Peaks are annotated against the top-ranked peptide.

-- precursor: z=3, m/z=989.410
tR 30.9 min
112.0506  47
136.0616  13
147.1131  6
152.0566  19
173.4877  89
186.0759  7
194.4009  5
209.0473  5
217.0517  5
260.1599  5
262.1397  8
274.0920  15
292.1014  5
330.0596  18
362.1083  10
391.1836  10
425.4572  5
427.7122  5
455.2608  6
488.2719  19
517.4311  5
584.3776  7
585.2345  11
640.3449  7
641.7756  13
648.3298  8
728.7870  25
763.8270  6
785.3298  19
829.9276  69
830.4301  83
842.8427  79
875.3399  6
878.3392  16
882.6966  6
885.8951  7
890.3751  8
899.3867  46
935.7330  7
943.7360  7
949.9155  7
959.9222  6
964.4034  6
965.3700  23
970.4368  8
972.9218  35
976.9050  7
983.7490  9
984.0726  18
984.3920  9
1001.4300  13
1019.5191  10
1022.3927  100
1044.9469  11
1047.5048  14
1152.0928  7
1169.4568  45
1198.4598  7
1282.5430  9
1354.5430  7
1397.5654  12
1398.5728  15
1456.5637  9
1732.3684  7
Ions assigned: [(147.1131, "y1 +K"), (262.1397, "y2 +D"), (391.1836, "y3 +E"), (878.3392, "y7"), (965.3700, "y8 +S"), (1022.3927, "y9 +G"), (1169.4568, "y10 +F"), (585.2345, "y10^2+"), (1282.5430, "y11 +L"), (641.7756, "y11^2+"), (1397.5654, "y12 +D"), (455.2608, "b4"), (1456.5637, "b13"), (728.7870, "b13^2+"), (785.3298, "b14^2+ +I"), (842.8427, "b15^2+ +D"), (899.3867, "b16^2+ +L"), (972.9218, "b17^2+ +F"), (1001.4300, "b18^2+ +G"), (1044.9469, "b19^2+ +S"), (890.3751, "b16-18^2+"), (964.4034, "b17-17^2+"), (1398.5728, "y12 isotope")]
Proposed sequence: K[+57.0215]PATPAEDDEDDDIDLFGSDNEEEDK
Confidence: very low
Not ruled out: [+57.0215]-KPATPAEDDEDDDIDLFGSDNEEEDK (very low)

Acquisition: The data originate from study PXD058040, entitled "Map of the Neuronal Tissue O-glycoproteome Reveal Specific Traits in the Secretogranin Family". The biological material was derived from Homo sapiens. Serum-free conditioned medium was reduced, alkylated and trypsin-digested. GAG-glycopeptides were enriched by SAX, desalted, and depolymerised with chondroitinase ABC and/or heparinase II/III. Samples were run by nanoLC C18 on an Orbitrap Fusion in positive mode with stepped-energy HCD (20–40%). The sample: strain: SH-SY5Y; material: conditioned culture medium (secretome); genotype: wild type; medium: serum-free RPMI. The sample was digested using trypsin. Fragment spectra were generated by HCD and measured on Orbitrap Fusion.